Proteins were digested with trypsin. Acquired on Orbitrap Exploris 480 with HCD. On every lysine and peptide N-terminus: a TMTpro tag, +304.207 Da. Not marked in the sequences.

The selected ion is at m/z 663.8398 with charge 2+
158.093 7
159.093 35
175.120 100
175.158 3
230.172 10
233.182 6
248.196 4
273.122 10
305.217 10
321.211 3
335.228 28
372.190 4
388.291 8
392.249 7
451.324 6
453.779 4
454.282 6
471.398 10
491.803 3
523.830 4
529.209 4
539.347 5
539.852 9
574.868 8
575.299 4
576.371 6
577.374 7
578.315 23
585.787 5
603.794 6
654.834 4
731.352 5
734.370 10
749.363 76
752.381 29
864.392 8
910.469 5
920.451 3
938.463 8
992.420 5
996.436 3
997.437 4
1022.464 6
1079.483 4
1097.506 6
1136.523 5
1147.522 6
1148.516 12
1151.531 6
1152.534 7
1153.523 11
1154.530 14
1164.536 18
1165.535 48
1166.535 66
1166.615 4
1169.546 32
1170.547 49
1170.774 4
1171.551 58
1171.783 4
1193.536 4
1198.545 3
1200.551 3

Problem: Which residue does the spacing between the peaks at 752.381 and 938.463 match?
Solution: Gap: 186.082 | Match: tryptophan (W) | Residue mass: 186.079

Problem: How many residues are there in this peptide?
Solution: It contains 9 residues.

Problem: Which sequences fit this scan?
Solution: SADSSWVDR (prob. 99%)

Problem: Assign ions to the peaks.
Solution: 175.120 = y1 | 575.299 = y4 | 749.363 = y6 | 864.392 = y7 | 392.249 = b1 | 578.315 = b3 | 752.381 = b5 | 938.463 = b6 | 158.093 = y1-NH3 | 273.122 = y2-NH3 | 372.190 = y3-NH3 | 731.352 = y6-H2O | 734.370 = b5-H2O | 920.451 = b6-H2O | 910.469 = a6 | 654.834 = precursor-H2O²⁺ | 159.093 = imm. W | 305.217 = cleaved tag